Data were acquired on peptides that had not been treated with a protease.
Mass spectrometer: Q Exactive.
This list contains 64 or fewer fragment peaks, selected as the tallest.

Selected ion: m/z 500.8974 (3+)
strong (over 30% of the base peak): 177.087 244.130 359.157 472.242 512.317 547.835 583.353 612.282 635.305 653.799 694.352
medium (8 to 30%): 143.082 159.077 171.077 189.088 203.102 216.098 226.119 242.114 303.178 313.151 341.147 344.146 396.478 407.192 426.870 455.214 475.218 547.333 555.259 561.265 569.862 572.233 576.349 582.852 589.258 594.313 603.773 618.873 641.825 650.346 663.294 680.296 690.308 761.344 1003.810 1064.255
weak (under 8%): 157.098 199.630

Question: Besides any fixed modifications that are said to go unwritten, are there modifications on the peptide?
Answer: No reportable modification.

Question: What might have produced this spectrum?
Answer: KDDLYKDSSGNTSA - near certain, 99%

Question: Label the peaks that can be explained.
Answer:
y2+	177.087
b5+	635.305
b4+	472.242
b3+	359.157
b12-H2O++	653.799
b2+	244.130
b11++	612.282
b10++	555.259
b3-H2O++	171.077
b3-H2O+	341.147
b11-NH3++	603.773
b4-NH3+	455.214
internal-TS	189.088
y2-H2O+	159.077
internal-YKD	407.192
internal-NT	216.098
internal-DDL	344.146
b2-H2O+	226.119

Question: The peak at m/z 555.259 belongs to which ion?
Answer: What appears at m/z 555.259 is b10++, namely the first 10 residues (KDDLYKDSSG), charge 2+.

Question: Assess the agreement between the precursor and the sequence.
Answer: Against the calculated m/z of 500.8986, the error is -2.4 ppm.

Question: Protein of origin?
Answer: Trans-Golgi network integral membrane protein 1 (Tgoln1, Q62313, Mus musculus), residues 283 to 296 (shared; other genes: 1).

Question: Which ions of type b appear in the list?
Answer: b2, b3, b4, b5, b10 and b11.